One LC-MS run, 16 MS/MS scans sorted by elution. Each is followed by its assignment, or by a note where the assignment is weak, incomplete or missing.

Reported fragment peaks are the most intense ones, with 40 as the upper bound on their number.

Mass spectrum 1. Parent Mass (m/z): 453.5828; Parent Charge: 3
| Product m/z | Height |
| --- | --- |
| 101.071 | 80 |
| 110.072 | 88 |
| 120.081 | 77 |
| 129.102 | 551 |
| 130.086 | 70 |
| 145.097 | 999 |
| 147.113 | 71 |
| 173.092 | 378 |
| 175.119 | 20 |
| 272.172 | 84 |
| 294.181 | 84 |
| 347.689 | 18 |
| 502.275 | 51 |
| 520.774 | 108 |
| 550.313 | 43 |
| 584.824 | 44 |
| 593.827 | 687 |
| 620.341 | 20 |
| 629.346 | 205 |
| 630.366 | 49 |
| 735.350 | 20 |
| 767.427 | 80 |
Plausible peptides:
1) TASGFKHKHAFK (99%)
Formula: C63H95N19O15
Matched peaks: Imm-H (110.072) | Imm-F (120.081) | y1-H2O (129.102) | y1-NH3 (130.086) | a2 (145.097) | y1 (147.113) | b2 (173.092) | y2 (294.181) | y4 (502.275) | y9++ (550.313) | y10-H2O++ (584.824) | y10++ (593.827) | y11-H2O++ (620.341) | y11++ (629.346) | y5 (630.366) | y6 (767.427)

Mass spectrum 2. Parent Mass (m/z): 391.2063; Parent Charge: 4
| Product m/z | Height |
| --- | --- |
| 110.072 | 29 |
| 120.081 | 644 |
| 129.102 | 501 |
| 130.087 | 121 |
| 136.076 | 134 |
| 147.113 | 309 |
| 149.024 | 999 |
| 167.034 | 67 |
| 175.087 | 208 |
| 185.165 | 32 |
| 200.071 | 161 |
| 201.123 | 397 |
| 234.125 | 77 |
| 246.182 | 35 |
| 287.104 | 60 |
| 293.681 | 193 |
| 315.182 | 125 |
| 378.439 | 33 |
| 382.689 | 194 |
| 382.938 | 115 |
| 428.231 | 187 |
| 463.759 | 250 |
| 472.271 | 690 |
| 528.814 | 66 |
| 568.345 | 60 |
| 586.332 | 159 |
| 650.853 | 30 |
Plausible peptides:
1) NFEDISRNPDKVK (99%)
Formula: C67H108N20O23
Matched peaks: Imm-F (120.081) | y1-H2O (129.102) | y1-NH3 (130.087) | y1 (147.113) | internal IS (201.123) | a2 (234.125) | y2 (246.182) | y5++ (293.681) | y8+++ (315.182) | y8-NH3++ (463.759) | y8++ (472.271) | y9++ (528.814) | y5-H2O (568.345) | y10++ (586.332) | y11++ (650.853)

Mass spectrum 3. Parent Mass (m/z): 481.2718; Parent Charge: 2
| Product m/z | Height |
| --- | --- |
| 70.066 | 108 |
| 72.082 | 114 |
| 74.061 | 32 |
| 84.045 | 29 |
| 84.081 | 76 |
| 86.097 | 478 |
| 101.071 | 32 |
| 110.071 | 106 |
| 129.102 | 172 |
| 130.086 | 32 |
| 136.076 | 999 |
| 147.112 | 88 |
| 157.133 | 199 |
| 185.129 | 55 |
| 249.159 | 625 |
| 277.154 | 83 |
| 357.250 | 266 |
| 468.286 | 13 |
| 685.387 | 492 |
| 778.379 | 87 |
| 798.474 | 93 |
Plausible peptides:
1) YLAEQPLK (98%)
Formula: C45H72N10O13
Matched peaks: Imm-P (70.066) | Imm-E-H2O (84.045) | Imm-K-NH3 (84.081) | Imm-L/I (86.097) | Imm-Q (101.071) | y1-H2O (129.102) | y1-NH3 (130.086) | Imm-Y (136.076) | y1 (147.112) | internal LA-CO (157.133) | internal LA (185.129) | a2 (249.159) | b2 (277.154) | y3 (357.250) | y4-NH3 (468.286) | y6 (685.387) | y7 (798.474)

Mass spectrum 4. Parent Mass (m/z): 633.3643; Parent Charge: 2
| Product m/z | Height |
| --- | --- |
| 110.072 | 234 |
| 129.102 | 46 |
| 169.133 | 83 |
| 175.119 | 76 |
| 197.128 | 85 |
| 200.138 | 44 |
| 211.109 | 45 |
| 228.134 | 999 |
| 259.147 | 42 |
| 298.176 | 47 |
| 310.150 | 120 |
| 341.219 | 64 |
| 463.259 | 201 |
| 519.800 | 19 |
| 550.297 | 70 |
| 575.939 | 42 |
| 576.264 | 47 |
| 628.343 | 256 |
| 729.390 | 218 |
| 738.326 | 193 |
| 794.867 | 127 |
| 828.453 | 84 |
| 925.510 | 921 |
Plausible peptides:
1) LNLPVTPVEQR (99%)
Formula: C56H96N16O17
Matched peaks: internal PV-CO (169.133) | y1 (175.119) | internal PV (197.128) | a2 (200.138) | b2-NH3 (211.109) | b2 (228.134) | internal PVT (298.176) | b3 (341.219) | y8++ (463.259) | y9++ (519.800) | y5 (628.343) | y6 (729.390) | y7 (828.453) | y8 (925.510)

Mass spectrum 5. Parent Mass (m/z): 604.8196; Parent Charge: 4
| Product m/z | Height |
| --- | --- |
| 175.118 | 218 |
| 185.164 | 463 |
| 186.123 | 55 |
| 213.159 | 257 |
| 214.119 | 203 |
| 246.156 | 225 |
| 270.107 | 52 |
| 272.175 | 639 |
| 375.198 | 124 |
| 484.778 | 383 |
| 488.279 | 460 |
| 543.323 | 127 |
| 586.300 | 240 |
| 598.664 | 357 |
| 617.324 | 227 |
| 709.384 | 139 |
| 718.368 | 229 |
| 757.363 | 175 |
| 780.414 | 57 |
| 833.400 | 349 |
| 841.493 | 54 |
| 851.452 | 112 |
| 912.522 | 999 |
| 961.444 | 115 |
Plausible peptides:
1) VILSKENTTIIDGAGADTEIEAR (90%)
Formula: C102H174N28O39
Matched peaks: y1 (175.118) | a2 (185.164) | b2 (213.159) | y2 (246.156) | y3 (375.198) | b9-H2O++ (484.778) | y4 (488.279) | y5 (617.324) | y6 (718.368) | y15-H2O++ (757.363) | y7 (833.400) | y9 (961.444)

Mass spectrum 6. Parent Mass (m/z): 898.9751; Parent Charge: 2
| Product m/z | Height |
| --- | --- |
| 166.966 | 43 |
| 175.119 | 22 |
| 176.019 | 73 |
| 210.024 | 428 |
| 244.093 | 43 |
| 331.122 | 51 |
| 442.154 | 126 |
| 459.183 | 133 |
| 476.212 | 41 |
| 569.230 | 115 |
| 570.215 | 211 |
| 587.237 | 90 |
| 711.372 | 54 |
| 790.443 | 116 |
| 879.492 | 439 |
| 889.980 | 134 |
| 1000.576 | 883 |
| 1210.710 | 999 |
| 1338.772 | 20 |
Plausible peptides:
1) QSDQQPIPITSSLQVR (90%)
Formula: C76H129N23O27
Matched peaks: y1 (175.119) | internal DQ (244.093) | b3 (331.122) | b4-NH3 (442.154) | b4 (459.183) | b5-H2O (569.230) | b5-NH3 (570.215) | b5 (587.237) | y7 (790.443) | p-H2O++ (889.980) | y9 (1000.576) | y11 (1210.710) | y12 (1338.772)

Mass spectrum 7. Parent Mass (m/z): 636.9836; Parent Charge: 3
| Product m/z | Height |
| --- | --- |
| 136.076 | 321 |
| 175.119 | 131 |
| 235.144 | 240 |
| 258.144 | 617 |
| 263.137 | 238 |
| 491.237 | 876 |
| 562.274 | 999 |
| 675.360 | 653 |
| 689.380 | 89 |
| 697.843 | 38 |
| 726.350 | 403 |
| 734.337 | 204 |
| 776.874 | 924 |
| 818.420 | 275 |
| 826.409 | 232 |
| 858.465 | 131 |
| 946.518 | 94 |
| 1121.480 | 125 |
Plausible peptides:
1) SGLVTGGEDFKEQAAMLR (90%)
Formula: C81H133N23O28S
Matched peaks: y1 (175.119) | b3 (258.144) | y6 (689.380) | y12++ (697.843) | y13++ (726.350) | y14++ (776.874) | y7 (818.420) | y15++ (826.409) | y8 (946.518)

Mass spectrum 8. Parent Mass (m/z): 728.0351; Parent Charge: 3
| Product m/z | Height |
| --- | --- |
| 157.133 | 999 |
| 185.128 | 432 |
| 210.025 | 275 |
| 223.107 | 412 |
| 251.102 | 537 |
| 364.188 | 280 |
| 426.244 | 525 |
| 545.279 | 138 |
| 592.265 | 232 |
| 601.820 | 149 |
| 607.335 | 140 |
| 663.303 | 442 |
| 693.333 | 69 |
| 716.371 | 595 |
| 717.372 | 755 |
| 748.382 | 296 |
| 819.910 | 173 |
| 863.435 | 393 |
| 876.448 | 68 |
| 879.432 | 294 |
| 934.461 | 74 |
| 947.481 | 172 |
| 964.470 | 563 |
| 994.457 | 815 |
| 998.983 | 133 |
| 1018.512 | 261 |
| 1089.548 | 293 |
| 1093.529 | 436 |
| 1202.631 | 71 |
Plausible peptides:
1) HGLWIGAQQQVTSLASDQSR (60%)
2) HGLWLGAQQQVTSLASDQSR (30%)
These differ only by I and L, which have the same mass.
Matched peaks for the first candidate: y5 (592.265) | b5 (607.335) | y6 (663.303) | b7-H2O (717.372) | y8 (863.435) | y9 (964.470)
Probable co-eluting peptide: AIETQC(cam)YLLAAAQGGAHPGPR, 3+, precursor 727.70. Ions: b2 (185.128) | y4 (426.244) | y8 (748.382) | y9 (876.448) | y10 (947.481) | y11 (1018.512) | y12 (1089.548)

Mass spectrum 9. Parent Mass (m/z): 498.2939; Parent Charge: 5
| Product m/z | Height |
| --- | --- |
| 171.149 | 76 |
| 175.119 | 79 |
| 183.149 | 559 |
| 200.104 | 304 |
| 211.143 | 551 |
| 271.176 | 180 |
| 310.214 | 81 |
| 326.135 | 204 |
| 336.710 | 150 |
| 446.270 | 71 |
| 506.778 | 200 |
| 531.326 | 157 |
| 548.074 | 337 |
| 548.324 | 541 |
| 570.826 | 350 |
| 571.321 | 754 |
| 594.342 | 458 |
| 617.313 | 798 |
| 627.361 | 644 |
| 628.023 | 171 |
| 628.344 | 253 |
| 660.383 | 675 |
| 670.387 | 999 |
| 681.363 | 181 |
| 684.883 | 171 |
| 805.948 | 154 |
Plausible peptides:
1) AAGVPLVVAVNKIDKPGADLDRIR (45%)
2) AAGVPLVVAVNKIDKPGADIDRIR (45%)
These differ only by I and L, which have the same mass.
Matched peaks for the first candidate: y1 (175.119) | b3 (200.104) | y2-NH3 (271.176) | internal VPL (310.214) | y5++ (336.710) | y9++ (506.778) | y10++ (570.826) | y16+++ (594.342) | y17+++ (627.361) | y11++ (628.344) | y18+++ (660.383) | y12++ (684.883) | y14++ (805.948)

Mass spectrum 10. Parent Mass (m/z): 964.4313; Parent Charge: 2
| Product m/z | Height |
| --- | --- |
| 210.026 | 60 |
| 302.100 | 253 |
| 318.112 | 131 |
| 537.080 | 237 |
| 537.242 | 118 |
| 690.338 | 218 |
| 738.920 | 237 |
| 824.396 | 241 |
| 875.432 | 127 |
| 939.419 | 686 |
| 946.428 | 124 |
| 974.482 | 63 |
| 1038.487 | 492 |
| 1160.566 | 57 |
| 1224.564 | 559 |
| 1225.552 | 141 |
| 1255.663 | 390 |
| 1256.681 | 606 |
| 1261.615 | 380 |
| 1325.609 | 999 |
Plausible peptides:
1) AMDEGVTWVDSTVTGM(ox)GR (90%)
Formula: C79H126N22O30S2
Matched peaks: internal DEG (302.100) | b3 (318.112) | y5 (537.242) | y8 (824.396) | y9 (939.419) | y10-CH4SO (974.482) | y10 (1038.487) | y11-CH4SO (1160.566) | y11 (1224.564) | y12-CH4SO (1261.615) | y12 (1325.609)

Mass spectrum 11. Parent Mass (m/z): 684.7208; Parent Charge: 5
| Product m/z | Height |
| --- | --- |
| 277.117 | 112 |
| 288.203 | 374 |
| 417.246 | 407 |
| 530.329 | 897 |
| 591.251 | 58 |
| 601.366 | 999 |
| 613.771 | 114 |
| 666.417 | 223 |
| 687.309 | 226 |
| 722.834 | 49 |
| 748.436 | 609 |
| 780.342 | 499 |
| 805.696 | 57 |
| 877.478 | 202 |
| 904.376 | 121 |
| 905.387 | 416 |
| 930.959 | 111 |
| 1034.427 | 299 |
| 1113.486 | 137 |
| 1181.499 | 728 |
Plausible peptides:
1) TVDHMKEEAANFADPADRASQEEEFALELR (90%)
Formula: C145H223N41O53S
Matched peaks: internal EF (277.117) | y2 (288.203) | y3 (417.246) | y4 (530.329) | y5 (601.366) | b11++ (613.771) | b12++ (687.309) | b13++ (722.834) | y6 (748.436) | b14++ (780.342) | y7 (877.478) | y16++ (930.959)

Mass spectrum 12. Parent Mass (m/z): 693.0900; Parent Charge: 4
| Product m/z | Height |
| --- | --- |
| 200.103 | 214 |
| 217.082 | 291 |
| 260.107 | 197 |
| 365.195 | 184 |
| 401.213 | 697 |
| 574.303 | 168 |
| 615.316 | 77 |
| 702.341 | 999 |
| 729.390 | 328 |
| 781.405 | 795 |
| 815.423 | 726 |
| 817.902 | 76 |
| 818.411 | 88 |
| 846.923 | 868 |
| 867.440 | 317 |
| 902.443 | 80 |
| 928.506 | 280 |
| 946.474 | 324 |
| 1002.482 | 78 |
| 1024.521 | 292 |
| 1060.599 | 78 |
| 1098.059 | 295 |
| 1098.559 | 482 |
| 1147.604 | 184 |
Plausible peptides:
1) VC(cam)SEVFGSAVVEFDKIDSAPEEKAR (90%)
Formula: C120H189N31O42S
Matched peaks: b2 (260.107) | y6++ (365.195) | y5-NH3 (615.316) | y6 (729.390) | y14++ (817.902) | y14++ isotope (818.411) | y15++ (867.440) | y9 (1002.482) | y19++ (1024.521) | y20++ (1098.059) | y10-NH3 (1098.559) | y21++ (1147.604)
Probable co-eluting peptide: FKKGDELETVILSVDPER, 3+, precursor 692.37. Ions: y3 (401.213) | y6 (702.341) | y7 (815.423) | y8 (928.506)

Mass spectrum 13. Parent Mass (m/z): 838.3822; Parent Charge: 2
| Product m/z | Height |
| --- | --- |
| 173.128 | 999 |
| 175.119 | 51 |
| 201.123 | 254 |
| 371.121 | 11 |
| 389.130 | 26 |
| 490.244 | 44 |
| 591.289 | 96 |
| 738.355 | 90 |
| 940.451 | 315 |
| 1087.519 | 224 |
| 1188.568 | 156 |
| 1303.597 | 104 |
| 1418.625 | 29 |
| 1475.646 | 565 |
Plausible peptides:
1) TVGDDTFTTFTWER (99%)
Formula: C75H106N18O26
Matched peaks: a2 (173.128) | y1 (175.119) | b2 (201.123) | internal GDDT (389.130) | y3 (490.244) | y4 (591.289) | y5 (738.355) | y7 (940.451) | y8 (1087.519) | y9 (1188.568) | y10 (1303.597) | y11 (1418.625) | y12 (1475.646)

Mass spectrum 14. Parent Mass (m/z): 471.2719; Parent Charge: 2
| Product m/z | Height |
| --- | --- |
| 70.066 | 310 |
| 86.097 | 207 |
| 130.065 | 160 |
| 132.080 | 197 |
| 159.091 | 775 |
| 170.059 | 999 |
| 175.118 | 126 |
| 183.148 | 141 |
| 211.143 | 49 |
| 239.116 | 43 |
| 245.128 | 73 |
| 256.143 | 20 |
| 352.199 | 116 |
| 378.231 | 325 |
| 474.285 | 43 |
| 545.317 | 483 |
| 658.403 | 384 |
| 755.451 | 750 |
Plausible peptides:
1) WPLAIWR (99%)
Formula: C48H68N12O8
Matched peaks: Imm-P (70.066) | Imm-L/I (86.097) | Imm-W (159.091) | y1 (175.118) | internal PL-CO (183.148) | internal PL (211.143) | a2 (256.143) | y6++ (378.231) | y3 (474.285) | y4 (545.317) | y5 (658.403) | y6 (755.451)

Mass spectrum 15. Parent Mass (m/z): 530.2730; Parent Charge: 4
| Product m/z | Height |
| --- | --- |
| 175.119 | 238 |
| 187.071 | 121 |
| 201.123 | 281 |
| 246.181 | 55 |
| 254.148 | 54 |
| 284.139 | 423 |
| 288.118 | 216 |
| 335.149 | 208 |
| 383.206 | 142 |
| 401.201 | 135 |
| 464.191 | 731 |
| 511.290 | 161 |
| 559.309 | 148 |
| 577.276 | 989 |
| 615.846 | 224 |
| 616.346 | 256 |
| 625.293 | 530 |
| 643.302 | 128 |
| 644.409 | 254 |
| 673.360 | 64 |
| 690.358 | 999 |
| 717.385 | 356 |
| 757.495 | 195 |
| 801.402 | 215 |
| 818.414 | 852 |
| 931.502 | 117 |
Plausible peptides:
1) LSAEVADSDLDNMLEVLRK (90%)
Formula: C89H152N24O33S
Matched peaks: b2 (201.123) | b3-H2O (254.148) | b4 (401.201) | y9++ (559.309) | y10++ (615.846) | y10++ isotope (616.346) | y5 (644.409) | y11++ (673.360) | y6 (757.495) | y14-NH3++ (801.402)

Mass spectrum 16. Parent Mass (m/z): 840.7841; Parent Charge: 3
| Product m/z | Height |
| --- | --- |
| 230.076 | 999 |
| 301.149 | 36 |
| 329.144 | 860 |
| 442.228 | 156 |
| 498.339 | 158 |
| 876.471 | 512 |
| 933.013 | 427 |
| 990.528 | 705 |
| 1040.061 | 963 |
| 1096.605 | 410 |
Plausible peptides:
1) DNVIVDLGNNAEALLAREDIIPR (90%)
Formula: C108H182N32O37
Matched peaks: b2 (230.076) | a3 (301.149) | b3 (329.144) | b4 (442.228) | y4 (498.339) | y16++ (876.471) | y17++ (933.013) | y18++ (990.528) | y19++ (1040.061) | y20++ (1096.605)

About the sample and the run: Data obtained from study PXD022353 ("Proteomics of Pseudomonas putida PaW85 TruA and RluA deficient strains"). The sample comes from Pseudomonas putida KT2440. Sample conditions: strain: PaW85 (KT2440 isogenic); material: whole cells; genotype: wild type; medium: M9 glucose + casamino acids; time: mid-log phase. The digest was prepared with trypsin. Instrument of acquisition: LTQ Orbitrap XL.